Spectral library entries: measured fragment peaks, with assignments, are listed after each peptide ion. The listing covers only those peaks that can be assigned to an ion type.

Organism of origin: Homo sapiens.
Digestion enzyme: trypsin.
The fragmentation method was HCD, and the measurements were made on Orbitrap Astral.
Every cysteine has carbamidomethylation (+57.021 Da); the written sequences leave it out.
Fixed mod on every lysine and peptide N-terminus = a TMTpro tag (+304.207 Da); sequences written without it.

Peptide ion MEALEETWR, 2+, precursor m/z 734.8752
158.093 27 y1-NH3
159.091 93 W immonium
175.118 43 y1
305.214 28 intact tag
361.198 23 y2
436.252 53 b1
462.247 54 y3
636.336 48 b3
749.418 100 b4
1007.508 22 b6
Posterior probability: 0.99

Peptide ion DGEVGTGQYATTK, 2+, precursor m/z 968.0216
420.243 27 b1
451.321 74 y1
477.261 13 b2
552.370 61 y2
578.314 23 a3
606.314 100 b3
653.417 48 y3
724.452 18 y4
762.392 51 b5
887.519 31 y5
1015.587 35 y6
1155.627 29 y8-H2O
1458.784 55 y11
1466.704 31 b12-H2O
Posterior probability: 0.99